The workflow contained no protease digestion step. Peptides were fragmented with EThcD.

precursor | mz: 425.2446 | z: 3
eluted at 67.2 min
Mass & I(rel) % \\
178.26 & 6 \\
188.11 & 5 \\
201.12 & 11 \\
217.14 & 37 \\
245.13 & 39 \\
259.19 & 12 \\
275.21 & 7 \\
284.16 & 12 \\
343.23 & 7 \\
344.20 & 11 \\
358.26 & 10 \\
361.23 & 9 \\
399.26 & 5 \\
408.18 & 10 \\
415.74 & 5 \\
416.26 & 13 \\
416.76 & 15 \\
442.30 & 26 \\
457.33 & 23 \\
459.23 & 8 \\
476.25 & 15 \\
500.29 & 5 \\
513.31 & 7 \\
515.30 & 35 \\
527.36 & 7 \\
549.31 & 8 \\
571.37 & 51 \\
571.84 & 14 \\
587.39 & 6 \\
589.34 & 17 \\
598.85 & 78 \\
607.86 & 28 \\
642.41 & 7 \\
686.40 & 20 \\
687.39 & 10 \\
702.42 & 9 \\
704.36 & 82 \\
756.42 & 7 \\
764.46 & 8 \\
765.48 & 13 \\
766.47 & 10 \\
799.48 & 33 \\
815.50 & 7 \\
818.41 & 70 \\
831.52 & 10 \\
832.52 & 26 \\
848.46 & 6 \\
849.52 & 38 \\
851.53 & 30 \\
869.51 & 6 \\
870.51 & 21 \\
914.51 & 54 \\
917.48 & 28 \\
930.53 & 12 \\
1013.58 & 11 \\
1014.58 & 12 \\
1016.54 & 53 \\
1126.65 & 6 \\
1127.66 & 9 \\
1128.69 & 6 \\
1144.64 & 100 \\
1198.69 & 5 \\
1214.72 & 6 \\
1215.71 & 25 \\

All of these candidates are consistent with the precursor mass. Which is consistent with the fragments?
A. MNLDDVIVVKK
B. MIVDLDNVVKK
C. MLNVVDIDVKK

MIVDLDNVVKK, option B. The matched b, y, c and z ions number 10 for A, 27 for B and 11 for C.

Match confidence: 99%
Peak labels:
| m/z | ion |
|---|---|
| 217.14 | a2 |
| 245.13 | b2 |
| 259.19 | z2 |
| 275.21 | y2 |
| 344.20 | b3 |
| 358.26 | z3 |
| 361.23 | c3 |
| 457.33 | z4 |
| 459.23 | b4 |
| 476.25 | c4 |
| 515.30 | y9++ |
| 571.37 | z5 |
| 571.84 | y10++ |
| 587.39 | y5 |
| 589.34 | c5 |
| 686.40 | z6 |
| 702.42 | y6 |
| 704.36 | c6 |
| 799.48 | z7 |
| 815.50 | y7 |
| 818.41 | c7 |
| 914.51 | z8 |
| 917.48 | c8 |
| 930.53 | y8 |
| 1013.58 | z9 |
| 1014.58 | z9+H |
| 1016.54 | c9 |
| 1126.65 | z10 |
| 1144.64 | c10 |